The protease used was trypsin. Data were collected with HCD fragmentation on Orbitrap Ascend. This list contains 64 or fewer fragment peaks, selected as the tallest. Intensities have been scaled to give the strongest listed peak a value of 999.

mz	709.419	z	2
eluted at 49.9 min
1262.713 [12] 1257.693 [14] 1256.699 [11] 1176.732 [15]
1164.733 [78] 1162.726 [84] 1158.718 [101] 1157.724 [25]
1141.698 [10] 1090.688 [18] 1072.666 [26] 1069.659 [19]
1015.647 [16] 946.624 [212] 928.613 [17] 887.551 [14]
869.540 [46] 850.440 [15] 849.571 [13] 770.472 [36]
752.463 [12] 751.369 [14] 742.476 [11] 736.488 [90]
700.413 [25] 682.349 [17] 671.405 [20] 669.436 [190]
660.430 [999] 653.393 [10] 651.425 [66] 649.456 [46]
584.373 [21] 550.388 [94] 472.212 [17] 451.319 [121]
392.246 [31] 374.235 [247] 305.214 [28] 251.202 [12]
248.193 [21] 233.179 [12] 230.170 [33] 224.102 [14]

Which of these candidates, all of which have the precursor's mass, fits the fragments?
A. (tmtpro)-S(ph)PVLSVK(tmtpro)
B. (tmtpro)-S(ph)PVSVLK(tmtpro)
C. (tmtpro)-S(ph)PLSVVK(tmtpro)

Final answer: C, (tmtpro)-S(ph)PLSVVK(tmtpro). Tally of matched b and y ions: 5 for A, 4 for B and 8 for C.

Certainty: 99%
Matched peaks: cleaved tag = 305.214, y1 = 451.319, b1 = 472.212, y2 = 550.388, b3-98 = 584.373, y3 = 649.456, precursor-98^2 = 660.430, b4-98 = 671.405, b3 = 682.349, precursor-18^2 = 700.413, y4 = 736.488, b4-18 = 751.369, b5-98 = 770.472, y5 = 849.571, b5-18 = 850.440, b6-98 = 869.540, y6-18 = 928.613, y6 = 946.624